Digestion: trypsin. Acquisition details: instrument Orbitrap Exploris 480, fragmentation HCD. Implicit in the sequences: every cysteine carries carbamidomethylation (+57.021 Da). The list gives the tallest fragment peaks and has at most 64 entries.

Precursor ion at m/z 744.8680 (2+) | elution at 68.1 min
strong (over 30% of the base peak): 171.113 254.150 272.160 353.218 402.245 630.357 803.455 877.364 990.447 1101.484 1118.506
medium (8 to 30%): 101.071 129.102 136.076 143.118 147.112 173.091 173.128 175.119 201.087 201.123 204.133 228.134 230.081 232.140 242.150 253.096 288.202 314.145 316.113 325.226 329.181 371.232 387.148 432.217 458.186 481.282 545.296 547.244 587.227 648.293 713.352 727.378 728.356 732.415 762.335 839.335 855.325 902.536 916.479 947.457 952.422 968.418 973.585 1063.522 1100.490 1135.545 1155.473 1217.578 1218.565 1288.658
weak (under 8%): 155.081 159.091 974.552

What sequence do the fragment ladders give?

For the precursor at m/z 744.8680 in charge state 2+, the neutral mass is 1487.721 Da.

y ions, from the C-terminus, starting at water plus a proton (19.018):
y1 175.119: +156.101 = R
y2 232.140: +57.021 = G
y4 432.217: +200.077 = a gap that could be A + E
y5 547.244: +115.027 = D
y6 648.293: +101.049 = T
y7 762.335: +114.042 = N
y8 877.364: +115.029 = D
y9 990.447: +113.083 = L/I
y10 1118.506: +128.059 = Q
y11 1217.578: +99.072 = V
Interval from the last y ion to the full peptide (MH+): 271.15 = a gap, not read here

b ions: N-terminus first, starting mass one proton (1.007):
b2 171.113: +170.106 = a gap that could be A + V, or G + L/I
b3 272.160: +101.047 = T
b4 371.232: +99.072 = V

So far the sequence reads [170.106 Da]TVQLDNTD[200.077 Da]GR, with masses in place of the unread parts. Mass does not tell L from I, so L stands for either.

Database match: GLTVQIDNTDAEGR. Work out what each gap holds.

GL accounts for the 170.106 gap (calc. 170.106).
AE accounts for the 200.077 gap (calc. 200.080).
Calculated mass 1487.722 Da; observed 1487.721 Da.

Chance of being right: 99%
Fragment matches: 101.071 (imm Q); 143.118 (a2); 171.113 (b2); 173.091 (int. AE-28); 173.128 (int. TV-28); 175.119 (y1); 201.087 (int. AE); 201.123 (int. TV); 228.134 (int. VQ); 232.140 (y2); 242.150 (int. QI); 254.150 (b3-18); 272.160 (b3); 316.113 (int. DAE); 329.181 (int. TVQ); 353.218 (b4-18); 371.232 (b4); 432.217 (y4); 481.282 (b5-18); 547.244 (y5); 648.293 (y6); 762.335 (y7); 877.364 (y8); 990.447 (y9); 1100.490 (y10-18); 1101.484 (y10-17); 1118.506 (y10); 1217.578 (y11)